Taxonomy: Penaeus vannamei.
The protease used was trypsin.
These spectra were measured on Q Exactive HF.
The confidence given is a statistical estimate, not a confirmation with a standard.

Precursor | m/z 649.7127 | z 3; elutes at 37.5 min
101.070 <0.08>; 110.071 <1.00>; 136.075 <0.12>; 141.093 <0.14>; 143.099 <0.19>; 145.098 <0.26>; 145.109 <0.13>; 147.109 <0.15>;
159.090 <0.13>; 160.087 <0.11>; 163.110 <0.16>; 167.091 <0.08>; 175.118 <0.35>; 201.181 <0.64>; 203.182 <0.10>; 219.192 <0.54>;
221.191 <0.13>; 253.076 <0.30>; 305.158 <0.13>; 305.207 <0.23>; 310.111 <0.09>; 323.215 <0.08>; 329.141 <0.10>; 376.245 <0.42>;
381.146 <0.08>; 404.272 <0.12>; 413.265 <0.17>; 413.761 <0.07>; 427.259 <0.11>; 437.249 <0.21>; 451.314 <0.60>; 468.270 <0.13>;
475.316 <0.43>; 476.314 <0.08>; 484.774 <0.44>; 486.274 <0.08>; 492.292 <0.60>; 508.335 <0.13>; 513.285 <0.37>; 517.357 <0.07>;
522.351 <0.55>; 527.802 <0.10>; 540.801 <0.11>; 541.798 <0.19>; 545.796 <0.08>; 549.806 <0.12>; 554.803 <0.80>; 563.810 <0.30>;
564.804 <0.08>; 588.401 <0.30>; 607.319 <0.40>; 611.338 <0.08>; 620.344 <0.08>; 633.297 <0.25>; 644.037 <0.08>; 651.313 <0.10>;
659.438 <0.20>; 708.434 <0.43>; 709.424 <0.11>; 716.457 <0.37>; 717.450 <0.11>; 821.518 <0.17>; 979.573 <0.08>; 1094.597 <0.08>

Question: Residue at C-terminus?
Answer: Lysine, written K.

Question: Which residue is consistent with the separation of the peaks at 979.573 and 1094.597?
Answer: A residue mass of 115.027, that of aspartate (D), matches the observed gap of 115.024.

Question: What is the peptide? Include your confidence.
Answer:
1. [+304.2054]-AVIAGHDGTLWAK[+304.2054] 0.99

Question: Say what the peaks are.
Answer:
y1: 451.314
y2: 522.351
y3: 708.434
y4: 821.518
y6: 979.573
y7: 1094.597
b1: 376.245
b2: 475.316
b3: 588.401
b4: 659.438
b5: 716.457
b6^2: 427.259
b7^2: 484.774
b8^2: 513.285
b9^2: 563.810
b10^2: 620.344
b9-H2O^2: 554.803
b10-H2O^2: 611.338
p-NH3^3: 644.037
internal GHD: 310.111
H immonium: 110.071
W immonium: 159.090

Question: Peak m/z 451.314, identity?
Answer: Ion y1 is the peak at m/z 451.314: the last residue (K), charge 1+.

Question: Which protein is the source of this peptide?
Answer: Profilin (A5J297), residues 20 to 32 (other genes whose proteins hold it: 1).

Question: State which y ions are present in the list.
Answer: y1, y2, y3, y4, y6 and y7.

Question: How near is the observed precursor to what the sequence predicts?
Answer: The expected m/z is 649.7139, making the error -1.9 ppm.